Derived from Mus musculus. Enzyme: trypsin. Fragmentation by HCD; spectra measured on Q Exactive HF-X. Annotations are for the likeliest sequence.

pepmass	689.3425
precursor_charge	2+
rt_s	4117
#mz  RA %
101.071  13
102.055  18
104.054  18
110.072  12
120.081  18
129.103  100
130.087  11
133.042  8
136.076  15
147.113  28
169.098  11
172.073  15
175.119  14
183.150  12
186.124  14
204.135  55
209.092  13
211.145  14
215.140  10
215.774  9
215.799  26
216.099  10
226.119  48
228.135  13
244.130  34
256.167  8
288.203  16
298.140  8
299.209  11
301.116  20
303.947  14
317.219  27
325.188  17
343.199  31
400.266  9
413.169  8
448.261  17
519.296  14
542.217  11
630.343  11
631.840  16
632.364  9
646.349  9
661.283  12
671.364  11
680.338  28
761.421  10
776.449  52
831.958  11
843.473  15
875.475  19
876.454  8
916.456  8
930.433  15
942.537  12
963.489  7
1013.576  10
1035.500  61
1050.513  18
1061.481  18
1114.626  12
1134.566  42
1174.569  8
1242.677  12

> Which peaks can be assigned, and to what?
m/z 102.055: imm E
m/z 104.054: imm M
m/z 129.103: y1-H2O
m/z 130.087: y1-NH3
m/z 133.042: imm C(cam)
m/z 147.113: y1
m/z 186.124: y2-H2O
m/z 204.135: y2
m/z 226.119: b2-H2O
m/z 244.130: b2
m/z 299.209: y3-H2O
m/z 317.219: y3
m/z 325.188: b3-H2O
m/z 343.199: b3
m/z 448.261: y4
m/z 519.296: y5
m/z 631.840: y11++
m/z 680.338: parent-H2O++
m/z 761.421: y7
m/z 875.475: y8
m/z 930.433: b8
m/z 1035.500: y9
m/z 1061.481: b9
m/z 1134.566: y10
m/z 1174.569: b10

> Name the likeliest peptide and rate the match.
DKVC(cam)NELAMLGK
Match confidence: 0.90

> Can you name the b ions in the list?
b2, b3, b8, b9 and b10.

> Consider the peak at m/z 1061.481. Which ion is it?
The peak at m/z 1061.481 belongs to b9, i.e. the first 9 residues (DKVCNELAM), charge 1+.